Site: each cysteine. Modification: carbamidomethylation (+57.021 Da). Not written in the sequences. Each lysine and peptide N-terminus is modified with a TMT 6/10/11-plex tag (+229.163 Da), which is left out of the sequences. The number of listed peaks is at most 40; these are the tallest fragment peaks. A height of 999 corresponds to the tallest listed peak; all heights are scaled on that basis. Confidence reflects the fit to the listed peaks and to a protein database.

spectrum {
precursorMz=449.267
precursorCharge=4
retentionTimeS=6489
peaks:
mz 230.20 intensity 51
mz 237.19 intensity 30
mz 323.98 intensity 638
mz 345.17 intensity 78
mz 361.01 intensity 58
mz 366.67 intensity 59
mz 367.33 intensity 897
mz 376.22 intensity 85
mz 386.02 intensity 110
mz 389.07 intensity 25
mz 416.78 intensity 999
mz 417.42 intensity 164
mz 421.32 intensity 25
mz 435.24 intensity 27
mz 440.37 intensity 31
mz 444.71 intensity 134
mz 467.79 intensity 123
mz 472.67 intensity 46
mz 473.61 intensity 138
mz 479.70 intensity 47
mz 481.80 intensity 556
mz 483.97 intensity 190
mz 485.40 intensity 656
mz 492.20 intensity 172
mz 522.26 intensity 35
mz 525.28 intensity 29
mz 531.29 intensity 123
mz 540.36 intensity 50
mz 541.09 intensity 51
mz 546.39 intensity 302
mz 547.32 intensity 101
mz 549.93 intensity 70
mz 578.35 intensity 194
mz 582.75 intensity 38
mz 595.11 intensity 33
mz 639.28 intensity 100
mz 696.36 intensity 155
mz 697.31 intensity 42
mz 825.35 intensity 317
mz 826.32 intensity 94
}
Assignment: DFFGEHVKK
Confidence: 0.99
Explained intensity: 82%; Protein match: Glutathione S-transferase kappa 1 (Gstk1, P24473); Position in protein: 86-94; Measured neutral mass: 1793.039 Da
Annotated peaks: y3(2+) 416.78 | y2(2+) or y5(3+) 367.33 | y4(2+) 485.40 | y4(3+) 323.98 | b6(2+) 481.80 | b5 825.35 | y6(2+) 578.35 | y8(3+) 483.97 | b2 492.20 | b4 696.36 | b8(3+) 473.61 | prec-H2O(4+) 444.71 | b7(2+) 531.29 | y6(3+) 386.02 | b3 639.28 | b5 13C 826.32 | y1 376.22 | b1 345.17 | y5(2+) 549.93 | b6-H2O(2+) 472.67 | b4 13C 697.31 | b7-H2O(2+) 522.26

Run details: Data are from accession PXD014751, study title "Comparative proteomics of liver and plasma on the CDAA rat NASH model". Sample species: Rattus norvegicus. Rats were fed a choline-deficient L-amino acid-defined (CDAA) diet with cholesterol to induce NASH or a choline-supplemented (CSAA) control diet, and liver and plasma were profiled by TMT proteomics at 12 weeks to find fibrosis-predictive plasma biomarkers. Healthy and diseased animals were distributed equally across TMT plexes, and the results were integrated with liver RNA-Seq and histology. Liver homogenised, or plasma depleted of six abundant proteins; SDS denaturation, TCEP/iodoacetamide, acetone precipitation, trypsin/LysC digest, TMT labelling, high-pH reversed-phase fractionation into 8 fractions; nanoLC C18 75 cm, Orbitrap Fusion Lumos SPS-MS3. Conditions of this sample: strain: Han Wistar (RjHan:WI); time: 12 weeks on diet; diet: CDAA and CSAA animals mixed in one TMT plex. Protein digestion was performed with trypsin. The fragmentation method was CID, and the measurements were made on Orbitrap Fusion Lumos. Expect fragment mass errors of up to 0.5 m/z.